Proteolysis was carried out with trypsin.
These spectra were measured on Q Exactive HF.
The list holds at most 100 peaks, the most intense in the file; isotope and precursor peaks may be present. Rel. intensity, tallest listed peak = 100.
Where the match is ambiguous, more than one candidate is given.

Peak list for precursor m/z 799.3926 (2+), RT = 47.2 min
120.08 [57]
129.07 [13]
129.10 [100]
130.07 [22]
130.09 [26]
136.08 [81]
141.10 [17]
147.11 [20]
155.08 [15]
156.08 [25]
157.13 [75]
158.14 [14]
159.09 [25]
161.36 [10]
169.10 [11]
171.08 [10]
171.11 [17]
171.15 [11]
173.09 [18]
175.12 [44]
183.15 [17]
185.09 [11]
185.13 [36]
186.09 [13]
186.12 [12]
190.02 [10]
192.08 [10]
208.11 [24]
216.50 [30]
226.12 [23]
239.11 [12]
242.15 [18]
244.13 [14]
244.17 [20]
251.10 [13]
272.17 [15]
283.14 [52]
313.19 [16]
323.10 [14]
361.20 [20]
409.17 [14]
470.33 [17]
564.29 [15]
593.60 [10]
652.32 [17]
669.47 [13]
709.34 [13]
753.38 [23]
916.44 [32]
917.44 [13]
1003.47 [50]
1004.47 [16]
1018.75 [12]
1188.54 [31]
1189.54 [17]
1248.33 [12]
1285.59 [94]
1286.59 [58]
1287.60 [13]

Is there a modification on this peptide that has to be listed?
No, there is none to report.

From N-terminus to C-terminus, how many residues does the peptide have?
13 residues long.

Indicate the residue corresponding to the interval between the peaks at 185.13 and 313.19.
Peak-to-peak difference 128.06; matches glutamine (Q), residue mass 128.06.

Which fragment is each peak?
175.12 (y1) | 361.20 (y2) | 652.32 (y4) | 753.38 (y5) | 916.44 (y6) | 1003.47 (y7) | 1188.54 (y9) | 1285.59 (y10) | 185.13 (b2) | 313.19 (b3) | 157.13 (a2) | 155.08 (internal-PG) | 186.09 (internal-GQ) | 226.12 (internal-QP) | 242.15 (internal-IQ) | 251.10 (internal-SY) | 283.14 (internal-QPG) | 136.08 (immonium Y) | 159.09 (immonium W) | 158.14 (a2 13C) | 917.44 (y6 13C) | 1004.47 (y7 13C) | 1189.54 (y9 13C) | 1286.59 (y10 13C) | 1287.60 (y10 13C2)

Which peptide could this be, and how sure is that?
AIQPGQSYTYQWR (99%)

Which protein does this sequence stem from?
Laccase abr2 (abr2, E9RBR0, Aspergillus fumigatus), residues 97 to 109 (shared; other genes: 3).

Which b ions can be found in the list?
b2 and b3.

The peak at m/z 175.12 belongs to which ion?
The ion y1 gives the peak at m/z 175.12; it corresponds to the last residue (R), charge 1+.